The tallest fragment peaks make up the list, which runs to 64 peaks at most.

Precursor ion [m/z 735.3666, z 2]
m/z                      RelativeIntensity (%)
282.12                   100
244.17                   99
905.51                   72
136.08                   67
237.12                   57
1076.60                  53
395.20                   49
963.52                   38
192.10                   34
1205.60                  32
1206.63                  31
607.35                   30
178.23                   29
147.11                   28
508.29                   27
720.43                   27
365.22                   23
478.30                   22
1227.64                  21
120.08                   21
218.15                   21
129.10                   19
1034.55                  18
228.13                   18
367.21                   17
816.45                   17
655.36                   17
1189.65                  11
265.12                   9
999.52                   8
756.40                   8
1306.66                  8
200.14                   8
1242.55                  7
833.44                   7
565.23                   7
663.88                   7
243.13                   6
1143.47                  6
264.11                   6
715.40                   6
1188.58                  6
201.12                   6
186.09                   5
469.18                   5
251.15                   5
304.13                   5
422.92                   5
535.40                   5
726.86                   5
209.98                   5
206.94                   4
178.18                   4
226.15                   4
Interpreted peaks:
y1 147.11
y2 218.15
y3 365.22
y4 478.30
y5 607.35
y6 720.43
y8 905.51
y9 1034.55
y12 1306.66
b2 265.12
b5 565.23
y1-18 129.10
y2-18 200.14
y2-17 201.12
y11-17 1188.58
b3-18 304.13
a2 237.12
prec-17^2 726.86
F immonium 120.08
Y immonium 136.08
Best hit: YTGNEGQIELFAK
Confidence: 99%
Modifications: none; Elemental formula: C66H100N16O22; Monoisotopic mass: 1468.7198 Da; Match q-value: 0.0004; Taxon: Trichoplusia ni; Precursor neutral mass: 1468.719 Da; Order not shown by the fragments: G3-N4, G6-Q7

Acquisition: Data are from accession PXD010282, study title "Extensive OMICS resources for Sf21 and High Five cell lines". Species in the dataset: Spodoptera frugiperda and Trichoplusia ni. Sample details: strain: High Five; material: cells; extract: tryptic peptides, high pH reversed-phase prefractionated; method: MaxQuant Andromeda peak list, HCD FTMS. The digest was prepared with trypsin. Peaks come from MaxQuant's processed lists, in which most multiply charged fragments are given as 1+.